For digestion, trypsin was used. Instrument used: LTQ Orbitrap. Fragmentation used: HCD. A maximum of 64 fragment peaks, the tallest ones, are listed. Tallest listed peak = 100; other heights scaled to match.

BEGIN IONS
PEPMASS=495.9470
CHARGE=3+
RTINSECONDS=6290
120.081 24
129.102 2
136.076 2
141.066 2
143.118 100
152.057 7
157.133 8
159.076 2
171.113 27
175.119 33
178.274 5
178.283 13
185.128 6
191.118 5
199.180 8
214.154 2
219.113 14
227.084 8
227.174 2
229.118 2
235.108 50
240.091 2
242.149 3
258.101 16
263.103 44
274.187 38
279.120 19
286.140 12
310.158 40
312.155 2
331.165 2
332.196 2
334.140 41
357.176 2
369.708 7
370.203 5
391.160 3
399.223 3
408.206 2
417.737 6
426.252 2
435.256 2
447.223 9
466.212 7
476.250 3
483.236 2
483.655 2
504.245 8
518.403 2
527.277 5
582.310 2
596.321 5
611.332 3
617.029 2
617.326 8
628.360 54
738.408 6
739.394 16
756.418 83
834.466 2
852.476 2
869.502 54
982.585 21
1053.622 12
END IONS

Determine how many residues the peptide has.
The peptide has 11 residues.

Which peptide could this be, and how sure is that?
#1 GLDFALLQK[Biotin]VR	probable, 90%

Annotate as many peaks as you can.
- 120.081: immonium F
- 143.118: a(2)
- 157.133: int(AL-CO)
- 171.113: b(2)
- 175.119: y(1)
- 185.128: int(AL)
- 191.118: int(FA-CO)
- 199.180: int(LL-CO)
- 214.154: int(LQ-CO)
- 219.113: int(FA)
- 227.174: int(LL)
- 229.118: int(LD)
- 235.108: int(DF-CO)
- 242.149: int(LQ)
- 263.103: int(DF)
- 274.187: y(2)
- 286.140: b(3)
- 332.196: int(FAL)
- 334.140: int(DFA)
- 370.203: y(4)-NH3²⁺
- 435.256: y(5)²⁺
- 447.223: int(LDFA)
- 476.250: a(5)
- 483.236: int(QK[Biotin])
- 504.245: b(5)
- 582.310: int(QK[Biotin]V)
- 596.321: int(LQK[Biotin])
- 611.332: y(3)-NH3
- 617.326: b(6)
- 628.360: y(3)
- 738.408: y(4)-H2O
- 739.394: y(4)-NH3
- 756.418: y(4)
- 852.476: y(5)-NH3
- 869.502: y(5)
- 982.585: y(6)
- 1053.622: y(7)

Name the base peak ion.
m/z 143.118, ion a(2), the first 2 residues (GL), charge 1+, minus CO.

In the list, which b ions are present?
b2, b3, b5 and b6.

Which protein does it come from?
Protein Red (Ik, Q9Z1M8), residues 165 to 175.